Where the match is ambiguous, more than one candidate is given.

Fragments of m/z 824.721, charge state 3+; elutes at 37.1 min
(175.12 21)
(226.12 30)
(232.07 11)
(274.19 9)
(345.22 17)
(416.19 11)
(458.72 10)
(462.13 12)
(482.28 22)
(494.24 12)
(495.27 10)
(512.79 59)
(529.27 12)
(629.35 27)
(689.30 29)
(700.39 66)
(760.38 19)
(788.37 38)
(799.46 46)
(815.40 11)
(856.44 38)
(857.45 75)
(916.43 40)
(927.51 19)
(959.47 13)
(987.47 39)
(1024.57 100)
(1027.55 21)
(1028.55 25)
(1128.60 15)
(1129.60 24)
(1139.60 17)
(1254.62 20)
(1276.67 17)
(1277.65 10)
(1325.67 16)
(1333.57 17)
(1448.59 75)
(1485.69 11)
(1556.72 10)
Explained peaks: [(175.12, "y1"), (274.19, "y2"), (345.22, "y3"), (482.28, "y4"), (629.35, "y5"), (700.39, "y6"), (799.46, "y7"), (927.51, "y8"), (1024.57, "y9"), (512.79, "y9^2"), (1139.60, "y10"), (1254.62, "y11"), (1325.67, "y12"), (1485.69, "y13"), (1556.72, "y14"), (416.19, "b4"), (529.27, "b5"), (689.30, "b6"), (788.37, "b7"), (916.43, "b8"), (458.72, "b8^2"), (987.47, "b9"), (494.24, "b9^2"), (1333.57, "b12"), (1448.59, "b13"), (760.38, "a7"), (959.47, "a9"), (226.12, "PQ internal"), (232.07, "AC[Carbamidomethyl] internal"), (462.13, "C[Carbamidomethyl]ADD internal")]
Peptide call: SRGDLC[Carbamidomethyl]VQAC[Carbamidomethyl]ADDPQVAFHAVR 99%
Theoretical neutral mass: 2471.1434 Da
Bond coverage: 18 of 21
From protein: Deferrochelatase (FRAAL1401, Q0RQW3)
Location: 162-183
Species: Frankia alni
Neutral mass: 2471.141 Da
Stretches of unproven order: S1-D4

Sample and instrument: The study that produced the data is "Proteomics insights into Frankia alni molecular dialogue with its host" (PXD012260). The sample was sourced from Frankia alni ACN14a. Conditions of this sample: strain: ACN14a. Protease for the digest: trypsin. Acquisition instrument: Q Exactive.